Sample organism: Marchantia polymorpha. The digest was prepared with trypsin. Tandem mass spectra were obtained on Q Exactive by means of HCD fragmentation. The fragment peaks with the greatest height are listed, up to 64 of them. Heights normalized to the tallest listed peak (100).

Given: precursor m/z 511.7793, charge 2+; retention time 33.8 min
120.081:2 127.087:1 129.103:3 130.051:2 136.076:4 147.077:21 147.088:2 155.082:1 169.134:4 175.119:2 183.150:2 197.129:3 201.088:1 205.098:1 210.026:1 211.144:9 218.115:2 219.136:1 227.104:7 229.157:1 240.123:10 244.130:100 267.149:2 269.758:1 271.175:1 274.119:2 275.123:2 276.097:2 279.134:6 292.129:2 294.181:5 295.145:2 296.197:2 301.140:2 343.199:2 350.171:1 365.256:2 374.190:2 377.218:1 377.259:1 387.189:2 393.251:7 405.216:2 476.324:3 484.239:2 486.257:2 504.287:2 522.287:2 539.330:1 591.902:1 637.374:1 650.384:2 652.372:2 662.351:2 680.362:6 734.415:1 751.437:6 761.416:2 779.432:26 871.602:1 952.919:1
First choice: KEEPPVVPQ
How sure: high
Competing matches: none
Formula: C46H75N11O15
Calculated mass: 1021.5444 Da
Share of listed intensity explained: 68%
Bonds covered: 5 of 8
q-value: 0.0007
Protein: BAT2 N-terminal domain-containing protein (AXG93_1487s1160, A0A176WN51)
Location: 1458-1466
Organism: Marchantia polymorpha
Termini: one end was not made by the enzyme
Peak assignments:
120.081 2 n/a
127.087 1 n/a
129.103 3 n/a
130.051 2 y1-NH3
136.076 4 n/a
147.077 21 y1
147.088 2 n/a
155.082 1 n/a
169.134 4 int. PV-CO
175.119 2 n/a
183.150 2 n/a
197.129 3 int. PV
201.088 1 n/a
205.098 1 n/a
210.026 1 n/a
211.144 9 n/a
218.115 2 n/a
219.136 1 n/a
227.104 7 y2-NH3
229.157 1 n/a
240.123 10 n/a
244.130 100 y2
267.149 2 n/a
269.758 1 n/a
271.175 1 n/a
274.119 2 n/a
275.123 2 n/a
276.097 2 n/a
279.134 6 n/a
292.129 2 n/a
294.181 5 int. PPV
295.145 2 n/a
296.197 2 int. PVV
301.140 2 n/a
343.199 2 y3
350.171 1 n/a
365.256 2 n/a
374.190 2 n/a
377.218 1 n/a
377.259 1 n/a
387.189 2 b3
393.251 7 int. PPVV
405.216 2 n/a
476.324 3 n/a
484.239 2 b4
486.257 2 n/a
504.287 2 n/a
522.287 2 n/a
539.330 1 n/a
591.902 1 n/a
637.374 1 n/a
650.384 2 n/a
652.372 2 a6
662.351 2 b6-H2O
680.362 6 b6
734.415 1 n/a
751.437 6 a7
761.416 2 b7-H2O
779.432 26 b7
871.602 1 n/a
952.919 1 n/a